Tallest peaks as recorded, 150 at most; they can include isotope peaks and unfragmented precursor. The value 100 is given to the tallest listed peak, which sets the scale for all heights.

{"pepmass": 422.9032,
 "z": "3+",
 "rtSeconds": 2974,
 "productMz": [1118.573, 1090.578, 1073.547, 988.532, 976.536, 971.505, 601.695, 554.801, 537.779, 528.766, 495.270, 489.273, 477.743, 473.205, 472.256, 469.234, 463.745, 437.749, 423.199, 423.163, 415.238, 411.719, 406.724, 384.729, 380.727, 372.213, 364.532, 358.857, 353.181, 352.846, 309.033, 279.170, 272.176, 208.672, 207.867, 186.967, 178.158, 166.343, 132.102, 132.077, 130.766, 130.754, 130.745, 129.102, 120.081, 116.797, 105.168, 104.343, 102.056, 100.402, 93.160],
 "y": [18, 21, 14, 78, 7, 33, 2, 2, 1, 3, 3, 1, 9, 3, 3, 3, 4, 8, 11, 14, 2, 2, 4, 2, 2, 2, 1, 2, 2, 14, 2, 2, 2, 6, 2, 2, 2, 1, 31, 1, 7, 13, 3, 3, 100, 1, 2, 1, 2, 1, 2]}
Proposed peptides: {"KRFKEANNFL": "90%"}
PTMs: none
Formula: C58H91N17O15
Calculated mass: 1265.6881 Da
Mass error: -0.2 ppm
Intensity explained: 61%
From protein: Large ribosomal subunit protein uL30 (RPL7, P18124)
Position in protein: 199-208
Neutral mass: 1265.688 Da
Ion assignments: 132.102 -> y1; 279.170 -> y2; 380.727 -> b6^2; 437.749 -> b7^2; 988.532 -> b8; 272.176 -> b4-17^2; 372.213 -> b6-17^2; 971.505 -> b8-17; 1118.573 -> b9-17; 102.056 -> imm(E); 120.081 -> imm(F)

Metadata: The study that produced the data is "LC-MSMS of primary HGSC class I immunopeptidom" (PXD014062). Organism(s): Homo sapiens. Conditions of this sample: material: ovarian tumor tissue; clinical group: high-grade serous ovarian carcinoma; extract: MHC class I immunoprecipitated peptides (W6/32). No protease digestion was performed before the peptides were measured. The measurements were made on Q Exactive HF.